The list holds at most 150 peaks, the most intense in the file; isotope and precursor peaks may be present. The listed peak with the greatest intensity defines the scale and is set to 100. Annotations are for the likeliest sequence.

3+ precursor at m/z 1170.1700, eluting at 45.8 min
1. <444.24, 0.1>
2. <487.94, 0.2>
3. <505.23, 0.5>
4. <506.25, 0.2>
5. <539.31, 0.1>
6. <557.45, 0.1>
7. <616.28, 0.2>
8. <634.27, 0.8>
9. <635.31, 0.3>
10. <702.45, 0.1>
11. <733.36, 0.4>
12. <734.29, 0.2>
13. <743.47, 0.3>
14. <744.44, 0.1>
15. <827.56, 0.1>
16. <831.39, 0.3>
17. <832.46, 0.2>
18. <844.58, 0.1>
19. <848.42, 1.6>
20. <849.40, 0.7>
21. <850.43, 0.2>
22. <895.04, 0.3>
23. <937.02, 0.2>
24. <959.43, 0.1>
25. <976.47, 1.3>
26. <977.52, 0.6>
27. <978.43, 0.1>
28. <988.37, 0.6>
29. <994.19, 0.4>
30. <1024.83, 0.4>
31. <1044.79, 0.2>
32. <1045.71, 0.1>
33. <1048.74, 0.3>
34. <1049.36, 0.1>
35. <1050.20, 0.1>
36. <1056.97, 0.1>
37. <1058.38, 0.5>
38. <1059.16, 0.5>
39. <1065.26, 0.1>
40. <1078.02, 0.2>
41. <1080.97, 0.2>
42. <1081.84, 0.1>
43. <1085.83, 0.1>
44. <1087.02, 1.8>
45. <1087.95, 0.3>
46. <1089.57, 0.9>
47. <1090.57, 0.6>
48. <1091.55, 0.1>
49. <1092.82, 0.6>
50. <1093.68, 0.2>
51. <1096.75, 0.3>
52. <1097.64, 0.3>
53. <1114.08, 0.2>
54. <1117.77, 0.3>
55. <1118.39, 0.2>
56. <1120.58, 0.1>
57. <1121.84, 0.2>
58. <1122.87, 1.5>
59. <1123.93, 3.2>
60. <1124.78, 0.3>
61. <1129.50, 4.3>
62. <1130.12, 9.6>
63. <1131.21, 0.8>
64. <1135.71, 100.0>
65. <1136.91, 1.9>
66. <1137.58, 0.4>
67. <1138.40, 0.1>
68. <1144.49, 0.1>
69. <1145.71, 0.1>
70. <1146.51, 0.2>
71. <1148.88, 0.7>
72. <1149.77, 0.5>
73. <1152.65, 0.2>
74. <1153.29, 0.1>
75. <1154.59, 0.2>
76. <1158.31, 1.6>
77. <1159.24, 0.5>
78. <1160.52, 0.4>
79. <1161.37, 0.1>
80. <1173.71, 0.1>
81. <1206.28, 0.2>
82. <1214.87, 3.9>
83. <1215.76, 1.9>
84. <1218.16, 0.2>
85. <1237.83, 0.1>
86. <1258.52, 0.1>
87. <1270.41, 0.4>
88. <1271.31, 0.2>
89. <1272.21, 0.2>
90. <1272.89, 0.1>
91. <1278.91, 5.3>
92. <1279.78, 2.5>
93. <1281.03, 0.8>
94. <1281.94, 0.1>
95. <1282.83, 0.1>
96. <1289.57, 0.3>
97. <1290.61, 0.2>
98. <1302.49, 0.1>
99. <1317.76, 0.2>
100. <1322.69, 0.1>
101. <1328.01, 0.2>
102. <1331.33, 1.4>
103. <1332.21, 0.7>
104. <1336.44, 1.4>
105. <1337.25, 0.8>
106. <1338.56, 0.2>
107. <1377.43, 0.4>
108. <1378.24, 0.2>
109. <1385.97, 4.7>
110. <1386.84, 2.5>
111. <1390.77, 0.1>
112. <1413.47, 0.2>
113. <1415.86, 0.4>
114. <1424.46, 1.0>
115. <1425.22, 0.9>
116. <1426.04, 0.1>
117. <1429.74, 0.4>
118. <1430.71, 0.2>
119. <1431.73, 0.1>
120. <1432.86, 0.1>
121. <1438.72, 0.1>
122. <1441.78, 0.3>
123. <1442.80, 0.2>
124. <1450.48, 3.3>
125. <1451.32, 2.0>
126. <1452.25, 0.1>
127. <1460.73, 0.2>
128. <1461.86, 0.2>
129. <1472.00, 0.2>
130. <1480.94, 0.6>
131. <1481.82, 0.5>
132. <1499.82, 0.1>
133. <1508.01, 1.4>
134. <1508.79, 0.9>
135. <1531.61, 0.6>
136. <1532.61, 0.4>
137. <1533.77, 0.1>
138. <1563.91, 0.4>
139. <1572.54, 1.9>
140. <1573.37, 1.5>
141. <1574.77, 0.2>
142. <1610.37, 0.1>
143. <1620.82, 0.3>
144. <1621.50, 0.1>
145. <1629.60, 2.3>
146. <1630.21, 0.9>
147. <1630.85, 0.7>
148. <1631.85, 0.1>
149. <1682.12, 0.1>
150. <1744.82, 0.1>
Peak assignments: nothing assigned
Possible peptides:
* (+57.02)-DNLTLWTSDMQGDGEEQNKEALQDVEDENQ | 0.20
* DNLTLWTSDM(+57.02)QGDGEEQNKEALQDVEDENQ | 0.05
* something else | 0.75
The doubt is over which residue is modified.
Observed mass: 3507.488 Da

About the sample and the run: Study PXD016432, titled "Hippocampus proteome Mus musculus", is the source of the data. organism=Mus musculus. The protein sample was treated with trypsin for digestion. Tandem mass spectra were obtained on Orbitrap Fusion ETD by means of CID fragmentation. Expect fragment mass errors of up to 0.5 m/z.